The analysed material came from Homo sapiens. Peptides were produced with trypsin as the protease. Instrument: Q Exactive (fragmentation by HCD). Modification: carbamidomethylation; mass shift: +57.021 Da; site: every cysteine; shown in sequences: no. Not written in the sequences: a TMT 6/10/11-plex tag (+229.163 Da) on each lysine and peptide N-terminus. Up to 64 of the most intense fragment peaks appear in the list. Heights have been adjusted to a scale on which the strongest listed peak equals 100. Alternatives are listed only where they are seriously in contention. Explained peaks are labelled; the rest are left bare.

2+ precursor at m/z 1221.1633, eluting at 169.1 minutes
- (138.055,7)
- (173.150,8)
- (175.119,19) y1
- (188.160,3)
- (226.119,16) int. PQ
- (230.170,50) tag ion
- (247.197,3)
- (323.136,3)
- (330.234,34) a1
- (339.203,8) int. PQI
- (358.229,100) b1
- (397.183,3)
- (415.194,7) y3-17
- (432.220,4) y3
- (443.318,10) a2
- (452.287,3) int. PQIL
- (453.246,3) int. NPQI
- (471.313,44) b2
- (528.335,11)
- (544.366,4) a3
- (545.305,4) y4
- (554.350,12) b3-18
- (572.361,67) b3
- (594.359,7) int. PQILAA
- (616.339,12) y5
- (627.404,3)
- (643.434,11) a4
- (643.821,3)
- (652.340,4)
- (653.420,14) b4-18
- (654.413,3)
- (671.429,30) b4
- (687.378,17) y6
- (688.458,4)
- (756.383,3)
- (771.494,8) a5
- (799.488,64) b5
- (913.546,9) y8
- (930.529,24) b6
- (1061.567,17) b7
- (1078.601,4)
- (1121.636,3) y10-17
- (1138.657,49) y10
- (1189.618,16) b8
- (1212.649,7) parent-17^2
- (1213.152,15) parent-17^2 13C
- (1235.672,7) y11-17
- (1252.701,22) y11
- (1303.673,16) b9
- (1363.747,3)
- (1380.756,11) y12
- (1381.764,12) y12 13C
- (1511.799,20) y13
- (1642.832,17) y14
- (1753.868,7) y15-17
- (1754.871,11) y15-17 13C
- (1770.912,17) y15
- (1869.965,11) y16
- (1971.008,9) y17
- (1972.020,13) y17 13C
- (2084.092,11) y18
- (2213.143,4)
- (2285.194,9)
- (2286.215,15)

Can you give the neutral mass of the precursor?
2440.312 Da, where the mass equals 2 times (m/z − 1.00728).

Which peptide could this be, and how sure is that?
  QLTVQMMQNPQILAALQER: 0.99

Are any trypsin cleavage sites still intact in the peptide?
None present.

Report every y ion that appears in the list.
y1, y3, y4, y5, y6, y8, y10, y11, y12, y13, y14, y15, y16, y17 and y18.